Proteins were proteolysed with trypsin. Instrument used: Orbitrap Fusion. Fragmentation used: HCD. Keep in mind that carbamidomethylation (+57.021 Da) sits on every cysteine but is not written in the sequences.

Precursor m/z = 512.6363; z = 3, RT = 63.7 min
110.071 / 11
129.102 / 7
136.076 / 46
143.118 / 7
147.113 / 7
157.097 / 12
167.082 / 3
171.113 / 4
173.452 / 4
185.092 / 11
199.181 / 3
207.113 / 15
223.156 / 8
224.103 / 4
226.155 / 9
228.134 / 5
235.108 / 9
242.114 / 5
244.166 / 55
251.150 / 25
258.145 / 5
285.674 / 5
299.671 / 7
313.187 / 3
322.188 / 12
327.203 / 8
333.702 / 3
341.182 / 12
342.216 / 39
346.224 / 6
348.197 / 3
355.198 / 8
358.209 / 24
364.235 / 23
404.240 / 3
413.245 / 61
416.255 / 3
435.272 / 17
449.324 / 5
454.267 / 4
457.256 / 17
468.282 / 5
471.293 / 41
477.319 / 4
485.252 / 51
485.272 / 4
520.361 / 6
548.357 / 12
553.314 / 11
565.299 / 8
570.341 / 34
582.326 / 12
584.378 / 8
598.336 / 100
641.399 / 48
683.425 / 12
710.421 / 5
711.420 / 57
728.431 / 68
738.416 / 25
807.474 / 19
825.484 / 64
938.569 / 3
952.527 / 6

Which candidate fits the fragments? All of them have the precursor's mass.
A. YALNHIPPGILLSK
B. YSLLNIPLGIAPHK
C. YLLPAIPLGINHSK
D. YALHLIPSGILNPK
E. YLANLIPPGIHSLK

Answer: D

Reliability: 0.99
Peak annotations: H immonium (110.071) | y1-H2O (129.102) | Y immonium (136.076) | internal GI-CO (143.118) | y1 (147.113) | internal PS-CO (157.097) | internal PS-H2O (167.082) | internal GI (171.113) | internal PS (185.092) | a2 (207.113) | internal LH-CO (223.156) | internal PSG-H2O (224.103) | y2-H2O (226.155) | internal LN (228.134) | b2 (235.108) | internal PSG (242.114) | y2 (244.166) | internal LH (251.150) | internal SGI (258.145) | b5++ (299.671) | internal ALH (322.188) | y3-NH3 (341.182) | internal IPSG (355.198) | y3 (358.209) | internal LHL (364.235) | y8-H2O++ (404.240) | y8++ (413.245) | internal ALHL (435.272) | y4-NH3 (454.267) | a4 (457.256) | internal PSGIL (468.282) | y4 (471.293) | internal LHLI (477.319) | b4 (485.252) | a5 (570.341) | internal PSGILN (582.326) | y5 (584.378) | b5 (598.336) | y6 (641.399) | a6 (683.425) | y7-H2O (710.421) | b6 (711.420) | y7 (728.431) | y8-H2O (807.474) | y8 (825.484) | y9 (938.569) | b9 (952.527)